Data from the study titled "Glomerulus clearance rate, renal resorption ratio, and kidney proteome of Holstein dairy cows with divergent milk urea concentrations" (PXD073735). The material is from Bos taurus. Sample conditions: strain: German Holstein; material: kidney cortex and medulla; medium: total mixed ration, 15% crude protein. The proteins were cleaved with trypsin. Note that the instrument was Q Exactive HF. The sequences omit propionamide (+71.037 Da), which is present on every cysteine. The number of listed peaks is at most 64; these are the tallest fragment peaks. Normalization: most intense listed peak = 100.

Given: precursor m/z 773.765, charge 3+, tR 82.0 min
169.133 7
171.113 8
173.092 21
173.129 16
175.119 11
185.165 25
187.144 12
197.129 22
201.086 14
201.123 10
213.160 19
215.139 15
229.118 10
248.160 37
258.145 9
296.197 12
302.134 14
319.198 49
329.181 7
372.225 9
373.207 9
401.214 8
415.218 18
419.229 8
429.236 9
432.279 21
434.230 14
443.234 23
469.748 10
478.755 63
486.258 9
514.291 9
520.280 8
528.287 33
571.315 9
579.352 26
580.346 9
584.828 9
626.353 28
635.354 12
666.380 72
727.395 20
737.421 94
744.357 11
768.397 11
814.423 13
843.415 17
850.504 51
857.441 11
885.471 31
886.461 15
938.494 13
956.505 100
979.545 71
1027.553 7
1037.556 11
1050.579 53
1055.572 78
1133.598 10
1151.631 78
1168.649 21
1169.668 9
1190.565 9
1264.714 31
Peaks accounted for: 248.160: y2 +TK; 319.198: y3 +A; 432.279: y4 +L; 579.352: y5 +F; 666.380: y6 +S; 737.421: y7 +A; 850.504: y8 +L; 979.545: y9 +E; 1050.579: y10 +A; 1151.631: y11 +T; 1264.714: y12 +I; 213.160: b2 +VL; 571.315: b5 +DKD; 727.395: b7 +GV; 814.423: b8 +S; 885.471: b9 +A; 443.234: b9++; 956.505: b10 +A; 478.755: b10++; 1055.572: b11 +V; 528.287: b11++; 1168.649: b12 +I; 584.828: b12++; 635.354: b13++ +T; 434.230: b9-H2O++; 938.494: b10-H2O; 469.748: b10-H2O++; 1037.556: b11-H2O; 626.353: b13-H2O++; 1027.553: b21-H2O++; 185.165: a2; 171.113: AV internal; 173.092: TA internal; 187.144: IT-CO internal; 197.129: IT-H2O internal; 201.086: AE internal; 201.123: LD-CO internal; 215.139: IT internal; 229.118: LD internal; 258.145: VSA internal; 302.134: TAE internal; 329.181: VSAA internal; 415.218: ITAE internal; 419.229: LASF internal
Plausible peptides:
1. VLDKDGVSAAVITAELASFLATK (99%)
Monoisotopic mass: 2318.2733 Da | Explained intensity: 86% | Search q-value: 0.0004 | Protein match: PGM2 protein (PGM2, A6QQ11) | Organism: Bos taurus | Observed mass: 2318.273 Da | Cleavage: one end was not made by the enzyme | Residues whose order the peaks leave open: V1-L2, D3-D5, G6-V7, T22-K23